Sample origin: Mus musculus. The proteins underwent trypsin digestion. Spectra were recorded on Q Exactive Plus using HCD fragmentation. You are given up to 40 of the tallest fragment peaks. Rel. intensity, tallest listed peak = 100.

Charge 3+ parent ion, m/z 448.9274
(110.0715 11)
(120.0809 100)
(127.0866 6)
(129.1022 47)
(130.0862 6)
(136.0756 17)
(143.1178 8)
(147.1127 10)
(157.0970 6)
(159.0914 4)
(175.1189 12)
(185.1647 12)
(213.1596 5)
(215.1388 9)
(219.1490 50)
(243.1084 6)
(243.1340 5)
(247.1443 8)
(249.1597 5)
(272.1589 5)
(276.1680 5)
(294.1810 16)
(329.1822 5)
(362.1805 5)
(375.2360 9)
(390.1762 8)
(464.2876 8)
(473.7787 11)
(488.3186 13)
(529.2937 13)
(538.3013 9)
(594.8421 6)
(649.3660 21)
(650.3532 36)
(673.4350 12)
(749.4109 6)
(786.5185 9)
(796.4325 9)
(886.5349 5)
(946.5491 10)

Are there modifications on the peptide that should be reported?
Yes; carbamidomethylation on C5 and carbamidomethylation on K7.

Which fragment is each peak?
y1+ +R at 175.12, y2+ +T at 276.17, y3+ +V at 375.24, y4+ +I at 488.32, y5+ +K[Carbamidomethyl] at 673.44, y6+ +L at 786.52, y7+ +C[Carbamidomethyl] at 946.55, y7++ at 473.78, y8++ +E at 538.30, y9++ +I at 594.84, b2+ +GV at 157.10, y8-H2O++ at 529.29, a2+ at 129.10

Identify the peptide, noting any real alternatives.
#1 GVIEC[Carbamidomethyl]LK[Carbamidomethyl]IVTR	strong

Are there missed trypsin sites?
None present.

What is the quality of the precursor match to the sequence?
The calculated m/z comes out at 448.9271, for an error of +0.6 ppm.